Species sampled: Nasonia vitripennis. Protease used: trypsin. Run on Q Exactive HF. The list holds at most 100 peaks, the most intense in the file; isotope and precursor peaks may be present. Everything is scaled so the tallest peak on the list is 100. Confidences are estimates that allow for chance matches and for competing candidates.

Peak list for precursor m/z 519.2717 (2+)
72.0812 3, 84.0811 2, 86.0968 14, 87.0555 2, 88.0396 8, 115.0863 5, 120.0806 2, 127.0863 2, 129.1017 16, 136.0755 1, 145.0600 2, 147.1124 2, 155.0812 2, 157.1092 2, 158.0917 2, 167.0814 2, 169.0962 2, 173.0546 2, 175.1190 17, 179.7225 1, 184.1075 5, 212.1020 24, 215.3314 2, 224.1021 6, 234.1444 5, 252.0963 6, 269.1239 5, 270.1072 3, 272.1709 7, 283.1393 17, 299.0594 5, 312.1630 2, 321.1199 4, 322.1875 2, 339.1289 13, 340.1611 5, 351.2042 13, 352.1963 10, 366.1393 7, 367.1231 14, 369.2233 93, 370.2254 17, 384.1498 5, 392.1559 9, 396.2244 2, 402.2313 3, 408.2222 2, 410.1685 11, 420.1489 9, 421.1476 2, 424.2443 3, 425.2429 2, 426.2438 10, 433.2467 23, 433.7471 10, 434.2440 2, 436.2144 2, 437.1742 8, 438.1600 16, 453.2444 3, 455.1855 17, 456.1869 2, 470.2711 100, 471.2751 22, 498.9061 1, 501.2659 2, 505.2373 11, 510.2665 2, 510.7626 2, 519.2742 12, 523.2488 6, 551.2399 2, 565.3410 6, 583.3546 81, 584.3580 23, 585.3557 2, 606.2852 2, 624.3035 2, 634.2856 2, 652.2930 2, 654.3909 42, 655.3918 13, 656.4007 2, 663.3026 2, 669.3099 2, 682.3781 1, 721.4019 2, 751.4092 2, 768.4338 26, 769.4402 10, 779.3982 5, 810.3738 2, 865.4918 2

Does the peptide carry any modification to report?
Negative.

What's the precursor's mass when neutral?
By the relation M = (m/z − 1.00728) × 2, M is 1036.529 Da.

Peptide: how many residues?
10 residues in total.

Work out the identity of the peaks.
86.10 is imm L/I, 87.06 is imm N, 88.04 is a1, 127.09 is int(GP-CO), 145.06 is a2, 155.08 is int(GP), 157.11 is y1-H2O, 158.09 is y1-NH3, 173.05 is b2, 175.12 is y1, 184.11 is int(PN-CO), 212.10 is int(PN), 252.10 is b3-H2O, 269.12 is int(GPN), 270.11 is b3, 272.17 is y2, 283.14 is int(PNA), 340.16 is int(GPNA), 352.20 is y3-NH3, 366.14 is b4-H2O, 367.12 is b4-NH3, 369.22 is y3, 370.23 is y3 M+1, 384.15 is b4, 396.22 is int(PNAL), 424.24 is y8-H2O²⁺, 433.25 is y8²⁺, 433.75 is y8²⁺ M+1, 437.17 is b5-H2O, 438.16 is b5-NH3, 453.24 is y4-NH3, 455.19 is b5, 456.19 is b5 M+1, 470.27 is y4, 471.28 is y4 M+1, 510.27 is parent-H2O²⁺, 510.76 is parent-NH3²⁺, 519.27 is parent²⁺, 551.24 is b6-NH3, 565.34 is y5-H2O, 583.35 is y5, 584.36 is y5 M+1, 652.29 is b7-NH3, 654.39 is y6, 655.39 is y6 M+1, 656.40 is y6 M+2, 751.41 is y7-NH3, 768.43 is y7, 769.44 is y7 M+1, 865.49 is y8

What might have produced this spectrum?
DGPNALTPPR
Match confidence: 99%

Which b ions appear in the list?
b2, b3, b4 and b5.

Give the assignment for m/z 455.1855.
The peak at m/z 455.1855 comes from b5, that is, the first 5 residues (DGPNA), charge 1+.